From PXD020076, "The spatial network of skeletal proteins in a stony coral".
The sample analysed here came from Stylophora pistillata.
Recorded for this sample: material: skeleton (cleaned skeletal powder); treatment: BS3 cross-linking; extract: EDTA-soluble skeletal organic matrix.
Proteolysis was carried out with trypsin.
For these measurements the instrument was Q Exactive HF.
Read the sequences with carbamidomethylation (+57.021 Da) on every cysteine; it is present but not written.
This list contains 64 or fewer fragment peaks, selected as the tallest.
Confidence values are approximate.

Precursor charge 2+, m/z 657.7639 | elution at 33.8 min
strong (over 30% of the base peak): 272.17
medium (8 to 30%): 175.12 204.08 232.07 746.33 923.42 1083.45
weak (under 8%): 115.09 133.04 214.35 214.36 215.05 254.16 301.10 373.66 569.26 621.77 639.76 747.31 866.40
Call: ACCGSTQYDPR, 0.99
Modified residues: only the fixed ones; Elemental formula: C51H79N17O20S2; Theoretical neutral mass: 1313.5129 Da; Precursor error: +0.3 ppm; Bond coverage: 5 of 10; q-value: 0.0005; Protein match: Usherin (Ush2A, A0A2B4S7M7); Protein's organism: Stylophora pistillata; Residues the ladder does not order: A1-C2, S5-D9
Explained peaks: 175.12 y(1), 272.17 y(2), 866.40 y(7), 923.42 y(8), 1083.45 y(9), 232.07 b(2), 254.16 y(2)-H2O, 204.08 a(2), 133.04 immonium C(cam)